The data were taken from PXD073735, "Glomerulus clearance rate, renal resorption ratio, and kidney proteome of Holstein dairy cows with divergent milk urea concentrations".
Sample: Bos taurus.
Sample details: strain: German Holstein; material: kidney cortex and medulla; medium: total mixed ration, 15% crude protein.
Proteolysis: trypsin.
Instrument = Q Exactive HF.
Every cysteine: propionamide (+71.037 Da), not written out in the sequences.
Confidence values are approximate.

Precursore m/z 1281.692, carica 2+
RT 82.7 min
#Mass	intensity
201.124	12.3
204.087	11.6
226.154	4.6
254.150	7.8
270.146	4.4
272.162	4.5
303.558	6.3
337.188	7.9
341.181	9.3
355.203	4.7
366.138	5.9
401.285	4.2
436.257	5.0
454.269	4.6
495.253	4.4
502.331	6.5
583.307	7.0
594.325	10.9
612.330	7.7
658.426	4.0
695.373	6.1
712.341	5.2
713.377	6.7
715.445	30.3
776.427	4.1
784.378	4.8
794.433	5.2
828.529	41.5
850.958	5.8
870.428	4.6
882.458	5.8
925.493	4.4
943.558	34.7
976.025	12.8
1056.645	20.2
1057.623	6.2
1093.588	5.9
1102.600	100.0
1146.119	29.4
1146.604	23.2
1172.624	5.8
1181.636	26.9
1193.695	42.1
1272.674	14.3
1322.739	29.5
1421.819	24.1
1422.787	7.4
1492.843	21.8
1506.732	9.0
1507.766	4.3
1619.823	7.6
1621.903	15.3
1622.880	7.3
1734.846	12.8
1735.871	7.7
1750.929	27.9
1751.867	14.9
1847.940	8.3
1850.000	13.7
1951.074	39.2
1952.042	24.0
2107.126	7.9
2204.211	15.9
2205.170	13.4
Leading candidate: TVASPGVTVEEAVEHIDIGGVTLLR [0.99]
Modified residues: none
Calculated monoisotopic mass: 2561.3701 Da
Matched intensity: 79%
Source protein: Bifunctional purine biosynthesis protein ATIC (ATIC, Q0VCK0)
Location: 109-133
Species: Bos taurus
Order not fixed by the main ion series: T1-V2, G6-V7, G20-V21, L23-R25
Explained peaks: y3 at 401.285 | y4 at 502.331 | y6 at 658.426 | y7 at 715.445 | y8 at 828.529 | y9 at 943.558 | y10 at 1056.645 | y11 at 1193.695 | y12 at 1322.739 | y13 at 1421.819 | y14 at 1492.843 | y15 at 1621.903 | y16 at 1750.929 | y17 at 1850.000 | y17(2+) at 925.493 | y18 at 1951.074 | y18(2+) at 976.025 | y20 at 2107.126 | y21 at 2204.211 | y21(2+) at 1102.600 | y22(2+) at 1146.119 | y23(2+) at 1181.636 | b2 at 201.124 | b3 at 272.162 | b7 at 612.330 | b8 at 713.377 | b15 at 1506.732 | b16 at 1619.823 | b17 at 1734.846 | b18 at 1847.940 | y21-H2O(2+) at 1093.588 | y23-H2O(2+) at 1172.624 | b3-H2O at 254.150 | b4-H2O at 341.181 | b6-H2O at 495.253 | b7-H2O at 594.325 | b8-H2O at 695.373 | b9-H2O at 794.433 | parent-H2O(2+) at 1272.674 | internal-PGVTV at 454.269 | internal-PGVTVE at 583.307